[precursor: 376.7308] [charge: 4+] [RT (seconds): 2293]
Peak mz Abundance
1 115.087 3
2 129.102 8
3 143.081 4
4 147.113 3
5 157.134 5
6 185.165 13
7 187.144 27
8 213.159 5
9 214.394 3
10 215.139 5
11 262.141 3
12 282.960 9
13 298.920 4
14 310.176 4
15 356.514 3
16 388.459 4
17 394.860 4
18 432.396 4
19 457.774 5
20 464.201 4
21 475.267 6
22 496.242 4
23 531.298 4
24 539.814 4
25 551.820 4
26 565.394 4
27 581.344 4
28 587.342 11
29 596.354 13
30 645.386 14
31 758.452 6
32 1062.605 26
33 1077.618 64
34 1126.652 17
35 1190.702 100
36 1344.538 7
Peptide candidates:
#1 TLVLYRPTKERK - firm
Formula: C68H118N20O18; Calculated mass: 1502.8933 Da; Mass error: +0.5 ppm; Residues the ladder does not order: T1-L2, Y5-R6, P7-R11
Explained peaks:
- y(1)-H2O+, 129.102
- y(1)+, 147.113
- int LV-CO, 185.165
- a(2)+, 187.144
- int LV, 213.159
- b(2)+, 215.139
- y(9)-NH3++, 587.342
- y(10)++, 645.386
- y(6)+, 758.452
- y(8)+, 1077.618
- y(9)+, 1190.702

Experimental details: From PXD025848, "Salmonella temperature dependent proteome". Species sampled: Salmonella enterica subsp. enterica serovar Typhimurium str. 14028S. The sample: strain: 14028s (NCTC 12023); genotype: wild type; material: whole cell lysate; treatment: growth temperature 20 °C; medium: LB medium. Digestion enzyme: trypsin. The instrument in this experiment was Q Exactive.